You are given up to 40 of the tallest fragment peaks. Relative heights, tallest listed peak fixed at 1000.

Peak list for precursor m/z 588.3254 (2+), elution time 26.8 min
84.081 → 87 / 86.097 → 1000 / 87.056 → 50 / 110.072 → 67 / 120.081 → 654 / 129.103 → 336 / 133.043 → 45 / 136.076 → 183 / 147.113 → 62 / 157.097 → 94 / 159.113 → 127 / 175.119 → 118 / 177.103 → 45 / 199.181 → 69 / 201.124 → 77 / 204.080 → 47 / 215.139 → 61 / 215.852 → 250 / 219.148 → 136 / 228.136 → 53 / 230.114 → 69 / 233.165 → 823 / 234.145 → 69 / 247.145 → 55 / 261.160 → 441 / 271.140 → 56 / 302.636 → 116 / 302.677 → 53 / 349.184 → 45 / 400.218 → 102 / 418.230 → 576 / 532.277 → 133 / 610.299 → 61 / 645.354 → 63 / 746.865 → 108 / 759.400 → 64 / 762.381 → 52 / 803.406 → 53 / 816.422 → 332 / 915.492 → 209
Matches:
1) IFVGNLNPSSK [99%]
Modified residues: none | Theoretical neutral mass: 1174.6346 Da | Error: +1.4 ppm | Matched intensity: 77% | Bonds covered: 8 of 10 | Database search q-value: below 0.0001 | Protein: RNA binding protein 4 (EmuJ_000536700, A0A068Y053)
Peak identities: 147.113 y1; 234.145 y2; 418.230 y4; 532.277 y5; 645.354 y6; 759.400 y7; 816.422 y8; 915.492 y9; 261.160 b2; 129.103 y1-H2O; 400.218 y4-H2O; 233.165 a2; 157.097 internal VG; 219.148 internal FV-CO; 228.136 internal NL; 247.145 internal FV; 271.140 internal VGN; 84.081 immonium K-NH3; 86.097 immonium L/I; 87.056 immonium N; 120.081 immonium F

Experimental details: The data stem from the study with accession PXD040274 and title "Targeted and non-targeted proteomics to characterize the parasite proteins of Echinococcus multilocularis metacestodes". The sample was obtained from Echinococcus multilocularis. Conditions of this sample: material: metacestode vesicle tissue; method: nanoLC C18, Q Exactive, data-dependent label-free. Digestion of the proteins employed trypsin. Fragmentation technique: HCD.